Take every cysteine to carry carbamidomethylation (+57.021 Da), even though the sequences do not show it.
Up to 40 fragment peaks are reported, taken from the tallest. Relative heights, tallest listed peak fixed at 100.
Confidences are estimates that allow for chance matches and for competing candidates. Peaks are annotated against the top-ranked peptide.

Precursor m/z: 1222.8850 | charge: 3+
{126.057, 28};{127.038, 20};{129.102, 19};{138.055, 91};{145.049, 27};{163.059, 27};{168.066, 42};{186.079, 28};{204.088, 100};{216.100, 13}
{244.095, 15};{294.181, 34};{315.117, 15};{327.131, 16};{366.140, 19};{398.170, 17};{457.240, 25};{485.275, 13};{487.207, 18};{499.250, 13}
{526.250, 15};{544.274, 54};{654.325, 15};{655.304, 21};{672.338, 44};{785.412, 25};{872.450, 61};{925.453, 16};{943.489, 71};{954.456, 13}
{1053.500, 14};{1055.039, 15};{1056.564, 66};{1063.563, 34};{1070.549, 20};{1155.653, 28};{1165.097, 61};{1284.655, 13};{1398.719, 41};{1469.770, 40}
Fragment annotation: 294.18 -> y2 +FK; 457.24 -> y3 +Y; 544.27 -> y4 +S; 672.34 -> y5 +Q; 785.41 -> y6 +I; 872.45 -> y7 +S; 943.49 -> y8 +A; 1056.56 -> y9 +L; 1155.65 -> y10 +V; 1398.72 -> y12 +NE; 1469.77 -> y13 +A; 485.28 -> b4; 1070.55 -> b10; 129.10 -> y1-H2O; 654.33 -> y5-H2O; 655.30 -> y5-NH3; 954.46 -> b9-NH3; 138.06 -> oxonium HexNAc fragment; 168.07 -> oxonium HexNAc-2H2O; 186.08 -> oxonium HexNAc-H2O; 204.09 -> oxonium HexNAc; 366.14 -> oxonium HexHexNAc; 1063.56 -> Y0²⁺; 1165.10 -> Y1²⁺; 216.10 -> internal-QS; 398.17 -> internal-SYF
Top candidate: LKN[Glycan:HexNAc2Hex7]ETAANEVLASIQSYFK
How sure: good
Molecular formula: C153H248N26O76
Calculated mass: 3665.6340 Da
Mass error: -0.2 ppm
Matched intensity: 80%
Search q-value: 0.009
From protein: Ectonucleoside triphosphate diphosphohydrolase 3 (ENTPD3, G1SZ11)
Position in protein: 147-165
Observed mass: 3665.633 Da

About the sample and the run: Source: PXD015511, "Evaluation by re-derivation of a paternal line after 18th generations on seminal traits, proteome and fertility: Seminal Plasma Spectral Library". The sample originates from Oryctolagus cuniculus. Pooled seminal plasma was resolved by 1D SDS-PAGE into 5 slices, in-gel trypsin digested, and analysed by nano-LC (C18, 30 min gradient) on a TripleTOF 5600 in data-dependent acquisition for a spectral library. Sample conditions: strain: paternal line R; material: seminal plasma; extract: 1D SDS-PAGE gel slices, in-gel trypsin digest. Digestion enzyme: trypsin. The mass spectrometer was TripleTOF 5600.